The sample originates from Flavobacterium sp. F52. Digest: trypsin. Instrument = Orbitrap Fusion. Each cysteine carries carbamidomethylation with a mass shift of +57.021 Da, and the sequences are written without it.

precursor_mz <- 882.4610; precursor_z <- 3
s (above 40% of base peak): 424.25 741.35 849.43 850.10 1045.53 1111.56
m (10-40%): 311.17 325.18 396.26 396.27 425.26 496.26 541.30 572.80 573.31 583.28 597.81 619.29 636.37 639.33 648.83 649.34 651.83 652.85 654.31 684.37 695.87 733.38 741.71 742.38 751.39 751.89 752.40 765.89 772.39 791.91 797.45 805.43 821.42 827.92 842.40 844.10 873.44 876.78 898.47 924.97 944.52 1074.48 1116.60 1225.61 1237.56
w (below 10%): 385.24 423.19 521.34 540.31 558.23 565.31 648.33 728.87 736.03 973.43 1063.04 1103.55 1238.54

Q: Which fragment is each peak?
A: y4 (521.34); y5 (636.37); y6 (751.39); y7 (898.47); y8 (1045.53); y9^2+ (572.80); y11^2+ (651.83); y13^2+ (765.89); y16^2+ (924.97); y18^2+ (1063.04); y19^2+ (1111.56); y22^3+ (849.43); b3 (311.17); b4 (424.25); b6 (684.37); b7 (797.45); b8 (944.52); y6-18 (733.38); a4 (396.26); p-17^3+ (876.78); int PNI (325.18)

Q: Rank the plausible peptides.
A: VPNIPYLFGNLDGTVFFN(+0.98)DVFKK (confidence 0.99)